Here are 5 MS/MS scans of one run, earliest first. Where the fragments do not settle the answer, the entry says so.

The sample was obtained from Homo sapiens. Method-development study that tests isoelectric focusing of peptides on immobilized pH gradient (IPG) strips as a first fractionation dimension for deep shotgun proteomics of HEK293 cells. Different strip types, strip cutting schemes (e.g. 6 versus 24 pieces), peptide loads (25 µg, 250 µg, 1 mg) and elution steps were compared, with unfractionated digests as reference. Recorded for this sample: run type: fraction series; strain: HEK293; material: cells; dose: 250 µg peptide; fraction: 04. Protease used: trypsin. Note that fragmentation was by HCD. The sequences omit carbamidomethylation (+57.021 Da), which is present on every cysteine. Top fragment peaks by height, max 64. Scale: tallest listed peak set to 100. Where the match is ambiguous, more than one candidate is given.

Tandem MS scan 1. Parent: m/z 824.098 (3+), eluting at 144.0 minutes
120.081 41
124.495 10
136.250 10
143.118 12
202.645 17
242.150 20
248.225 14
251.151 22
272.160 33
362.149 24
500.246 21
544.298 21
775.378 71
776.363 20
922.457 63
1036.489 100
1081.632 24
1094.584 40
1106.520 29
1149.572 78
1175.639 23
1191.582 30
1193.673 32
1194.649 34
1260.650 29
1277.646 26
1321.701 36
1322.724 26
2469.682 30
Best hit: SAIILHLSN(+0.98)GSVQINFFQDHTK
Estimated confidence: high
Competing matches: none
Source protein: Serine/threonine-protein kinase PLK1 (PLK1, P53350)
Location: 519-540
Order taken from the database: S1-I3, I4-S11, F17-Q18, D19-K22
Annotation: 500.246 y4 | 775.378 y6 | 922.457 y7 | 1036.489 y8 | 1149.572 y9 | 1277.646 y10 | 272.160 b3 | 1094.584 b11 | 1193.673 b12 | 1321.701 b13 | 1175.639 b12-H2O | 242.150 int. QI | 251.151 int. LH | 120.081 F immonium

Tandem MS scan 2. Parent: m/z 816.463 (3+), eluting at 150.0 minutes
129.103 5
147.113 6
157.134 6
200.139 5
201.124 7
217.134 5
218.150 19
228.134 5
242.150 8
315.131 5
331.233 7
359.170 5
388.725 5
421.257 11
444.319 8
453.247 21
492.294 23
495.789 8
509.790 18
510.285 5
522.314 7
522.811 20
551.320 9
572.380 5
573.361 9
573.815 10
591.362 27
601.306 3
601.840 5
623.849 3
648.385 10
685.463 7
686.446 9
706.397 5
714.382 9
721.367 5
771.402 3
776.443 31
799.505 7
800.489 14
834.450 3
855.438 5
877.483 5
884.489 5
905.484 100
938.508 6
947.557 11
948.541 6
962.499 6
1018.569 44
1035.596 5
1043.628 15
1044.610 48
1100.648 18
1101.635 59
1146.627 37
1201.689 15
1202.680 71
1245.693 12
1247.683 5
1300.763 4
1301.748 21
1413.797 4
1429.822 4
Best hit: AIVHAVGQELQVTGPFN(+0.98)LQLIAK
Estimated confidence: moderate
Competing matches: AIVHAVGQELQVTGPFNLQ(+0.98)LIAK, very low
Source protein: Multifunctional protein CAD (CAD, P27708)
Location: 1184-1206
Annotation (best match): 147.113 y1 | 218.150 y2 | 331.233 y3 | 444.319 y4 | 572.380 y5 | 685.463 y6 | 800.489 y7 | 947.557 y8 | 1044.610 y9 | 522.811 y9^2 | 1101.635 y10 | 551.320 y10^2 | 1202.680 y11 | 601.840 y11^2 | 1301.748 y12 | 421.257 b4 | 492.294 b5 | 591.362 b6 | 648.385 b7 | 776.443 b8 | 388.725 b8^2 | 905.484 b9 | 453.247 b9^2 | 1018.569 b10 | 509.790 b10^2 | 1146.627 b11 | 573.815 b11^2 | 1245.693 b12 | 938.508 b18^2 | 129.103 y1-H2O | 200.139 y2-H2O | 201.124 y2-NH3 | 706.397 y13-H2O^2 | 157.134 a2 | 228.134 int. QV | 242.150 int. LQ | 315.131 int. GQE | 714.382 int. PFN(+0.98)LQL

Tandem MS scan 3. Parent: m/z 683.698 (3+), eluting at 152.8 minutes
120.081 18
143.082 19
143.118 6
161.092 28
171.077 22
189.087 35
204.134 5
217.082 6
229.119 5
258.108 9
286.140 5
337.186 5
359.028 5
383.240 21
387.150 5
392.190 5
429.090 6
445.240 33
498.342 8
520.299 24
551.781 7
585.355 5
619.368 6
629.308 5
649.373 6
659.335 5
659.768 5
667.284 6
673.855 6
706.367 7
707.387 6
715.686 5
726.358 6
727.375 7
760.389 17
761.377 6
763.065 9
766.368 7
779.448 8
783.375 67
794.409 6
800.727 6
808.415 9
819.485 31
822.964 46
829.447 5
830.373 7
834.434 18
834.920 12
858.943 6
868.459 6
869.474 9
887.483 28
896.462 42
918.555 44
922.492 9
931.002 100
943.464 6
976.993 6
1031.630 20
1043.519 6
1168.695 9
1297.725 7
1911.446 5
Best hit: STSESFIQ(+0.98)HIVSLVHHVK
Estimated confidence: very high
Competing matches: none
Source protein: Bcl-2-associated transcription factor 1 (BCLAF1, Q9NYF8)
Location: 600-617
Order taken from the database: S1-T2, F6-I7, S12-L13, H16-K18
Annotation: 383.240 y3 | 520.299 y4 | 619.368 y5 | 819.485 y7 | 918.555 y8 | 1031.630 y9 | 1168.695 y10 | 1297.725 y11 | 649.373 y11^2 | 779.448 y13^2 | 822.964 y14^2 | 887.483 y15^2 | 931.002 y16^2 | 189.087 b2 | 922.492 y16-NH3^2 | 171.077 b2-H2O | 258.108 b3-H2O | 387.150 b4-H2O | 161.092 a2 | 217.082 int. SE | 120.081 F immonium

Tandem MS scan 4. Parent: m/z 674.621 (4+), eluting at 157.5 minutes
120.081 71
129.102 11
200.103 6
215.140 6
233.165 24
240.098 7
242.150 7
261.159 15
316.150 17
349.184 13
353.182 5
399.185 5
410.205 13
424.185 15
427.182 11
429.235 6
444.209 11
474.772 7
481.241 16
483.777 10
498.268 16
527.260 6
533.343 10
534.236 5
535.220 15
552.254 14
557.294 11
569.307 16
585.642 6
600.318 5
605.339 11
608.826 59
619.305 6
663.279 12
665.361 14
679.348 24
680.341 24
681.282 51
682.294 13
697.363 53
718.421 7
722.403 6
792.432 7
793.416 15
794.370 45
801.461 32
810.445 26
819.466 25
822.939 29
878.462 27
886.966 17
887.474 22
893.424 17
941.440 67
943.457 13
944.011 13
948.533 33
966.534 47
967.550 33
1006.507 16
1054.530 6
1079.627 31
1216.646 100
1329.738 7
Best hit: QQLGAAQILQSDLLPILTQHHQDK
Estimated confidence: high
Competing matches: none
Source protein: Protein timeless homolog (TIMELESS, Q9UNS1)
Location: 53-76
Order taken from the database: Q1-A5, S11-L13, P15-I16, T18-H20, H21-K24
Annotation: 527.260 y4 | 893.424 y7 | 1006.507 y8 | 1216.646 y10 | 608.826 y10^2 | 1329.738 y11 | 822.939 y14^2 | 886.966 y15^2 | 498.268 b5 | 569.307 b6 | 697.363 b7 | 810.445 b8 | 129.102 y1-H2O | 600.318 y10-NH3^2 | 878.462 y15-NH3^2 | 240.098 b2-NH3 | 353.182 b3-NH3 | 410.205 b4-NH3 | 481.241 b5-NH3 | 679.348 b7-H2O | 680.341 b7-NH3 | 792.432 b8-H2O | 793.416 b8-NH3 | 200.103 int. AQ | 215.140 int. LT | 242.150 int. QL | 316.150 int. SDL | 429.235 int. SDLL | 444.209 int. LQSD | 887.474 y15^2+i

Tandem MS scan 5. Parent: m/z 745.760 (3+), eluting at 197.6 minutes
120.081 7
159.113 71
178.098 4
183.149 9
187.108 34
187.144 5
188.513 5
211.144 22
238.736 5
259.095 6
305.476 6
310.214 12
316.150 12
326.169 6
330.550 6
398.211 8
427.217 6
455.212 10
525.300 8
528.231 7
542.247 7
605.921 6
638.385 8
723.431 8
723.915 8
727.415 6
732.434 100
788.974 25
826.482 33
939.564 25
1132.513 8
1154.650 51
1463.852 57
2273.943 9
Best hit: SVEQ(+0.98)TLLPLVSQITTLINHK
Estimated confidence: moderate
Competing matches: SVEQTLLPLVSQITTLINHK via the M+1 peak, very low
Source protein: Alpha-catulin (CTNNAL1, Q9UBT7)
Location: 36-55
Annotation (best match): 398.211 y3 | 826.482 y7 | 939.564 y8 | 1154.650 y10 | 1463.852 y13 | 732.434 y13^2 | 788.974 y14^2 | 187.108 b2 | 316.150 b3 | 525.300 y9-H2O^2 | 723.431 y13-H2O^2 | 723.915 y13-NH3^2 | 528.231 b5-H2O | 159.113 a2 | 183.149 int. LP-CO | 211.144 int. LP | 310.214 int. PLV | 638.385 int. PLVSQI